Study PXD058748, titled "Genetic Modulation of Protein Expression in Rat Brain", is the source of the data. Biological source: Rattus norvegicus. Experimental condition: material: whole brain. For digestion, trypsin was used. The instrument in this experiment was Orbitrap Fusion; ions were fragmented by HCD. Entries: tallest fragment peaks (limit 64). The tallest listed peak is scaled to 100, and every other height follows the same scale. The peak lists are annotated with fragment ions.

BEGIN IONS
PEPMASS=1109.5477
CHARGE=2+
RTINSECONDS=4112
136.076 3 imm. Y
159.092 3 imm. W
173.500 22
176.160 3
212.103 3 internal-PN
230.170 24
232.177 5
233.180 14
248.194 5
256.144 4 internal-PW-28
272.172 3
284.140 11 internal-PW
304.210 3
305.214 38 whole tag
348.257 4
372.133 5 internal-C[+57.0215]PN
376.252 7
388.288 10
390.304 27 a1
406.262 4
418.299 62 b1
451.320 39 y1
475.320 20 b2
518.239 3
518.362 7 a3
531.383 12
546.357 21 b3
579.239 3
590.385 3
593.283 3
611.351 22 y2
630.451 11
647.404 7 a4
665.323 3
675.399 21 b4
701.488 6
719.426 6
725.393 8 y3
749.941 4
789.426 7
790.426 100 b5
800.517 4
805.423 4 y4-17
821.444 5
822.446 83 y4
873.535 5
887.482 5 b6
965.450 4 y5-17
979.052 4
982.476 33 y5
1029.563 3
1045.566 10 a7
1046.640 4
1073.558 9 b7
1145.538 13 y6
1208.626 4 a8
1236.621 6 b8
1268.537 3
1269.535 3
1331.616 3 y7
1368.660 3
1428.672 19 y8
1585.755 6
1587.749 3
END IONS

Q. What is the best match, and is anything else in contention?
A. [+304.2071]-LGAEDPWYC[+57.0215]PNC[+57.0215]K[+304.2071]
Conf.: 0.99

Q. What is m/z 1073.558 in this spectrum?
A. Assignment for m/z 1073.558: b7, i.e. the first 7 residues (LGAEDPW), charge 1+.

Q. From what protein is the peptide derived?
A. Ubiquitin carboxyl-terminal hydrolase 15 (Usp15, Q9R085), residues 772 to 784.